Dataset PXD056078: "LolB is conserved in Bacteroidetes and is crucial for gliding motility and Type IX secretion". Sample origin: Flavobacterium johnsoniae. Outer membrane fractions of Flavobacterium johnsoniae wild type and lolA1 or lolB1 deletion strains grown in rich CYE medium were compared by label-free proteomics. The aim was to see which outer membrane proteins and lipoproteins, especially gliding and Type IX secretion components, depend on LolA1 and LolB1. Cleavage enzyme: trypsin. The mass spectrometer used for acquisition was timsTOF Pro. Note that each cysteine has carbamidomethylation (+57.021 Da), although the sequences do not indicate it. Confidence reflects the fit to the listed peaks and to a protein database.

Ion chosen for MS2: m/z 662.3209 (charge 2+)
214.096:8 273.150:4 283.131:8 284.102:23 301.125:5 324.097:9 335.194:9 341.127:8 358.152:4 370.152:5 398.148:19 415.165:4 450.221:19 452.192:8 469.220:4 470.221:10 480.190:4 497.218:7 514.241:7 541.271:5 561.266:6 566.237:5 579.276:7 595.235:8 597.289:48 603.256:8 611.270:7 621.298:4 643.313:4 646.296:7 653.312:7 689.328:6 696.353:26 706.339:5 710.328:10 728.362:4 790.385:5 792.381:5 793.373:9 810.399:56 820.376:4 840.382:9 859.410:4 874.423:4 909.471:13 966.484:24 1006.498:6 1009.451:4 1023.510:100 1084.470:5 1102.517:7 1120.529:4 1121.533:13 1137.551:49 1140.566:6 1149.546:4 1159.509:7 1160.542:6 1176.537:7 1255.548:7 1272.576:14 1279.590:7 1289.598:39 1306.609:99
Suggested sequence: WNGGVNVFDTSK
Posterior probability: 99%
Could also be: nothing close
Calculated mass: 1322.6255 Da
Mass error: +1.3 ppm
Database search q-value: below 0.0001
Protein: MFS transporter, FHS family, L-fucose permease (SAMN05444388_10234, A0A1M6XT79)
Measured neutral mass: 1322.627 Da
Stretches of unproven order: T10-K12
Assigned peaks: 335.19 (y3); 450.22 (y4); 597.29 (y5); 696.35 (y6); 810.40 (y7); 909.47 (y8); 966.48 (y9); 1023.51 (y10); 1137.55 (y11); 301.13 (b2); 358.15 (b3); 415.17 (b4); 514.24 (b5); 874.42 (b8); 579.28 (y5-H2O); 792.38 (y7-H2O); 793.37 (y7-NH3); 1006.50 (y10-NH3); 1120.53 (y11-NH3); 284.10 (b2-NH3); 341.13 (b3-NH3); 398.15 (b4-NH3); 497.22 (b5-NH3); 710.33 (b7-NH3); 1159.51 (b11-H2O); 653.31 (prec-H2O²⁺)